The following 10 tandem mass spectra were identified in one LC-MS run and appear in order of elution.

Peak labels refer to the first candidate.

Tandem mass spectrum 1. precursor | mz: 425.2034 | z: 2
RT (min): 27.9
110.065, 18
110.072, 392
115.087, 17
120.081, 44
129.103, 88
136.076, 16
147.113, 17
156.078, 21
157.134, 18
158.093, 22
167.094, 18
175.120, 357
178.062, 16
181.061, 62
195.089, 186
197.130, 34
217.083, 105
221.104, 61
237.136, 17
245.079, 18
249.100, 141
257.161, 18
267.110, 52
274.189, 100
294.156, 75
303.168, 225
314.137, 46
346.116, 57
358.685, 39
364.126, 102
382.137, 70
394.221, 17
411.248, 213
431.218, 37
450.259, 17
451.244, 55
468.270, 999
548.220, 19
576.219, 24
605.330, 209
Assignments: y1 +R 175.120 | y2 +V 274.189 | y3 +H 411.248 | y4 +G 468.270 | y5 +H 605.330 | y5²⁺ 303.168 | b2 +DE 245.079 | b3 +H 382.137 | b5 +GH 576.219 | y1-NH3 158.093 | y2-NH3 257.161 | y3-NH3 394.221 | y4-H2O 450.259 | y4-NH3 451.244 | y6-H2O²⁺ 358.685 | b3-H2O 364.126 | a2 217.083 | a5 548.220 | int. HG-CO 167.094 | int. HG 195.089 | int. HV 237.136 | int. EH-H2O 249.100 | int. EH 267.110 | int. GHV 294.156 | int. HGHV 431.218 | imm. H 110.072
First choice: DEHGHVR
P(correct): 99%
Observed mass: 848.392 Da

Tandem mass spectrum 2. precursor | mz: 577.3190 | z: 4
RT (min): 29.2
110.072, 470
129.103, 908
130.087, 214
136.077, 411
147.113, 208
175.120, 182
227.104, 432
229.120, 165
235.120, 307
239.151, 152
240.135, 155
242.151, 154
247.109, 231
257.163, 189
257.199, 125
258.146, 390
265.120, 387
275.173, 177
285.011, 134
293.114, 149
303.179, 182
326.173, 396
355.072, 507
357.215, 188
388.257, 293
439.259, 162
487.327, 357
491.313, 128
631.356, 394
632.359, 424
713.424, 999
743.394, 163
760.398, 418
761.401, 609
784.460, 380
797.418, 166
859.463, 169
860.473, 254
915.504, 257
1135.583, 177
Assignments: y1 +K 147.113 | y2 +Q 275.173 | y3 +L 388.257 | y4 +V 487.327 | y6 +PE 713.424 | y6²⁺ 357.215 | y7 +A 784.460 | y8 +M 915.504 | y10 +GY 1135.583 | b2 +KK 257.199 | b2²⁺ 129.103 | b15²⁺ 797.418 | y1-NH3 130.087 | y2-H2O 257.163 | y2-NH3 258.146 | int. PE 227.104 | int. EV 229.120 | int. PH 235.120 | int. LQ 242.151 | int. PEV 326.173 | int. PEVL 439.259 | int. KKPH 491.313 | imm. H 110.072 | imm. Y 136.077
First choice: KKKPHASVGTHGYMAPEVLQK
P(correct): 90%
Observed mass: 2305.247 Da

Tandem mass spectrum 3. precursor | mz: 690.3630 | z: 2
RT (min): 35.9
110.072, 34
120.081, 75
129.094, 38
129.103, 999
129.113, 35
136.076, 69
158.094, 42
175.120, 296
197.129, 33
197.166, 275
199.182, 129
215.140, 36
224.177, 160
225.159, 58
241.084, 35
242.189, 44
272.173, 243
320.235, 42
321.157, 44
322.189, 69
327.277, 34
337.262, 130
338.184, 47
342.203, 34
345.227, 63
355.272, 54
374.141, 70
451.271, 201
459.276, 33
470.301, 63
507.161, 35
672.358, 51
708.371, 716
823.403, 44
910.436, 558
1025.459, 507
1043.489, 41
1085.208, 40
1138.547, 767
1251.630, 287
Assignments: y1 +R 175.120 | y2 +Y 338.184 | y3 +L 451.271 | y5 +QE 708.371 | y6 +D 823.403 | y7 +S 910.436 | y8 +D 1025.459 | y9 +L 1138.547 | y10 +L 1251.630 | b2 +KL 242.189 | b3 +L 355.272 | b4 +D 470.301 | b6 +SD 672.358 | y1-NH3 158.094 | y2-NH3 321.157 | b2-H2O 224.177 | b2-NH3 225.159 | b3-H2O 337.262 | a3 327.277 | int. LLD 342.203 | imm. Y 136.076
First choice: KLLDSDQELYR
P(correct): 99%
Observed mass: 1378.711 Da

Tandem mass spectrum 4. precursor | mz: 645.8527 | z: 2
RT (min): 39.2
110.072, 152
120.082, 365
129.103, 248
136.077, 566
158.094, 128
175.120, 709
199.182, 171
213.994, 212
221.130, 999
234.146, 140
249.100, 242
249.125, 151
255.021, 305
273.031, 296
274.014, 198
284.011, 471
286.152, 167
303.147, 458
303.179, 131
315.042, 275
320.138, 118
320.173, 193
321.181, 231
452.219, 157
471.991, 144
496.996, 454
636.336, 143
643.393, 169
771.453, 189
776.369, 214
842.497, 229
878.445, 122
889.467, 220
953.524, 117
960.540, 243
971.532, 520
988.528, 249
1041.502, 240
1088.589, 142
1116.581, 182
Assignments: y1 +R 175.120 | y2 +Q 303.179 | y5 +QLV 643.393 | y6 +Q 771.453 | y7 +A 842.497 | y8 +E 971.532 | b2 +YR 320.173 | b6 776.369 | b7 +L 889.467 | b8 +V 988.528 | b9 +Q 1116.581 | y1-NH3 158.094 | y2-NH3 286.152 | y8-H2O 953.524 | b2-NH3 303.147 | a9 1088.589 | imm. Y 136.077
First choice: YREAQQLVQR
P(correct): 99%
Observed mass: 1289.691 Da

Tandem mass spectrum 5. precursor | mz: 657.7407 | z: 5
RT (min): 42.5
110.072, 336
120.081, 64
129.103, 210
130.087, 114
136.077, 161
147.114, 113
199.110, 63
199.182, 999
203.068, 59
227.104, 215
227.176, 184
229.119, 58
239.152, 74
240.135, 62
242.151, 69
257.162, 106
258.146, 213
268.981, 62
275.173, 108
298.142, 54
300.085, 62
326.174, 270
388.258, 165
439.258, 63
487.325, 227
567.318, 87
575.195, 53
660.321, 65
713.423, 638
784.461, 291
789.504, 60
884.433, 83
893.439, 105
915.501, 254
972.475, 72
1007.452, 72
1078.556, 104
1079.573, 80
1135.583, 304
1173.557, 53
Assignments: y1 +K 147.114 | y2 +Q 275.173 | y3 +L 388.258 | y4 +V 487.325 | y6 +PE 713.423 | y7 +A 784.461 | y8 +M 915.501 | y9 +Y 1078.556 | y10 +G 1135.583 | b2 +DL 229.119 | y1-H2O 129.103 | y1-NH3 130.087 | y2-H2O 257.162 | a3 258.146 | int. PE-CO 199.110 | int. PE 227.104 | int. LQ 242.151 | int. APE 298.142 | int. PEV 326.174 | int. PEVL 439.258 | int. PEVLQ 567.318 | imm. H 110.072 | imm. F 120.081 | imm. Y 136.077
First choice: DLGLAC[Carbamidomethyl]DFSKKKPHASVGTHGYMAPEVLQK
P(correct): 90%
Observed mass: 3283.667 Da

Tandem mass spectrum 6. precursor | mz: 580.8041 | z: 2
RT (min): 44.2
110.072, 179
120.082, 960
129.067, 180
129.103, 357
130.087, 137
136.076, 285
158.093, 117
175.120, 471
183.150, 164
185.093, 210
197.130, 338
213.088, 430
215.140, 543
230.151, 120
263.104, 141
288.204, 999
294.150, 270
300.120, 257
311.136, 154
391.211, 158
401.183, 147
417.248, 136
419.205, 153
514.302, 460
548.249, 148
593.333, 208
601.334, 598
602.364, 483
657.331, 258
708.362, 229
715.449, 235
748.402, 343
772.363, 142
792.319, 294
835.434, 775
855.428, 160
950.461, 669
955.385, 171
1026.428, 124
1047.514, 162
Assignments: y1 +R 175.120 | y2 +L 288.204 | y3 +E 417.248 | y4 +P 514.302 | y5 +S 601.334 | y6 +F 748.402 | y7 +S 835.434 | y8 +D 950.461 | y9 +P 1047.514 | y1-NH3 158.093 | a2 183.150 | int. SP 185.093 | int. PD 213.088 | int. PDS 300.120 | imm. F 120.082
First choice: LPDSFSPELR
P(correct): 99%
Observed mass: 1159.594 Da

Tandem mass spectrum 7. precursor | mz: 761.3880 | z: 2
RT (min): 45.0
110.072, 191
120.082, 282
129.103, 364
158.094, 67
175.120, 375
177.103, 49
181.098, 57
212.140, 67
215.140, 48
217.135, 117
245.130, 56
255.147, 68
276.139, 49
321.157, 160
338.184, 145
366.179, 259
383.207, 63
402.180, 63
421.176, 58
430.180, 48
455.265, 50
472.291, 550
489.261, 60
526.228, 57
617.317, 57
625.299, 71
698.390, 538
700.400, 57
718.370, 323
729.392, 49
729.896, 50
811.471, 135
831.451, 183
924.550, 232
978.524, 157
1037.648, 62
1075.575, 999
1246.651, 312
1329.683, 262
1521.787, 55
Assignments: y1 +R 175.120 | y3 +WQ 489.261 | y4 +Q 617.317 | y5 +T 718.370 | y6 +L 831.451 | y7 +F 978.524 | y8 +P 1075.575 | y10 +GN 1246.651 | b2 +KM[Oxidation] 276.139 | y1-NH3 158.094 | y11-CH4SO 1329.683 | b2-CH4SO 212.140 | b4-CH4SO 383.207 | b4-NH3 430.180 | parent-CH4SO²⁺ 729.392 | int. LT 215.140 | int. PF-CO 217.135 | int. PF 245.130 | imm. F 120.082 | parent-CH4SO²⁺ M+1 729.896
First choice: KM[Oxidation]GNPFLTQWQR
P(correct): 99%
Observed mass: 1520.761 Da

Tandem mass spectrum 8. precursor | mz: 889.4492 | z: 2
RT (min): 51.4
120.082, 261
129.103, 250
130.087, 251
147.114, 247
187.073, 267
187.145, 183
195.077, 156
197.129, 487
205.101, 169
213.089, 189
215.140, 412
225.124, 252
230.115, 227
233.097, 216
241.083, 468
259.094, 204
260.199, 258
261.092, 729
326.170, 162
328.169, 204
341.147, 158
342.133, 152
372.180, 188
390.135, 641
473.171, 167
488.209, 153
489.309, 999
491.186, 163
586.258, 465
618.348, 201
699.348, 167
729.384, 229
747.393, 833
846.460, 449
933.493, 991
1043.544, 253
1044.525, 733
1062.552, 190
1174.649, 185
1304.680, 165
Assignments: y1 +K 147.114 | y2 +I 260.199 | y4 +TQ 489.309 | y5 +E 618.348 | y6 +E 747.393 | y7 +V 846.460 | y8 +S 933.493 | y10 +IQ 1174.649 | b2 +LT 215.140 | y1-H2O 129.103 | y1-NH3 130.087 | y6-H2O 729.384 | y9-H2O 1043.544 | y9-NH3 1044.525 | b2-H2O 197.129 | b3-H2O 328.169 | b5-H2O 586.258 | b6-H2O 699.348 | a2 187.145 | int. TM-CO 205.101 | int. TQ 230.115 | int. TM 233.097 | int. EE-H2O 241.083 | int. EE 259.094 | int. ME 261.092 | int. EEI 372.180 | int. MEE 390.135 | int. TMEE 491.186
First choice: LTMEEIQSVEETQIK
P(correct): 99%
Observed mass: 1776.884 Da

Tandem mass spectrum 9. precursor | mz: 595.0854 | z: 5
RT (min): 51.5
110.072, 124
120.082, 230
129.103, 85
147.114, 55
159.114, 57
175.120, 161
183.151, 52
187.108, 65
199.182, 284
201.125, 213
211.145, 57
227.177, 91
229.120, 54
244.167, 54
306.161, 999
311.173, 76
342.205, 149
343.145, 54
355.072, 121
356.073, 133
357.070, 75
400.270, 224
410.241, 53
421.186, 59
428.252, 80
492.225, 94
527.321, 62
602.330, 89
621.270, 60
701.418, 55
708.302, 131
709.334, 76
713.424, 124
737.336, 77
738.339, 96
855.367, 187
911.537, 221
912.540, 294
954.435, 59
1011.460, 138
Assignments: y1 +R 175.120 | y2 +M 306.161 | y3 +D 421.186 | y4 +A 492.225 | y5 +E 621.270 | y6 +S 708.302 | y7 +F 855.367 | y8 +V 954.435 | y9 +G 1011.460 | b2 +IL 227.177 | b3 +D 342.205 | b5 +LM[Oxidation] 602.330 | a2 199.182 | int. LS 201.125 | int. LD 229.120 | imm. H 110.072 | imm. F 120.082
First choice: ILDLM[Oxidation]NGGDLHYHLSQHGVFSEADMR
P(correct): 90%
Observed mass: 2970.391 Da

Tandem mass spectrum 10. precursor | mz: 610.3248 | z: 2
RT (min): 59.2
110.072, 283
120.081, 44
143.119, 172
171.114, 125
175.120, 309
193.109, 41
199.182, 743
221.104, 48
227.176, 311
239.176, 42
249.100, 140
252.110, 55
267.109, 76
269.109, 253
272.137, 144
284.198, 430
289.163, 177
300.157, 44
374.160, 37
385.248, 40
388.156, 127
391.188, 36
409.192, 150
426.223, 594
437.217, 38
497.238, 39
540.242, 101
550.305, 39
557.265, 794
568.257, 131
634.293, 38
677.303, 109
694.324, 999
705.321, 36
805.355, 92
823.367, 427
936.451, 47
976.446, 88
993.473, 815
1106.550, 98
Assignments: y1 +R 175.120 | y2 +N 289.163 | y3 +H 426.223 | y4 +M 557.265 | y5 +H 694.324 | y6 +E 823.367 | y7 +L 936.451 | y8 +G 993.473 | y8²⁺ 497.238 | y9 +L 1106.550 | b2 +IL 227.176 | b3 +G 284.198 | y2-NH3 272.137 | y3-NH3 409.192 | y4-NH3 540.242 | y5-NH3 677.303 | y6-H2O 805.355 | y8-NH3 976.446 | a2 199.182 | int. LG-CO 143.119 | int. LG 171.114 | int. EH-H2O 249.100 | int. HN 252.110 | int. EH 267.109 | int. HM 269.109 | int. GLE 300.157 | int. GLEH 437.217 | imm. H 110.072
First choice: ILGLEHMHNR
P(correct): 99%
Observed mass: 1218.635 Da

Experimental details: The sample originates from Homo sapiens. Fragmentation method: HCD.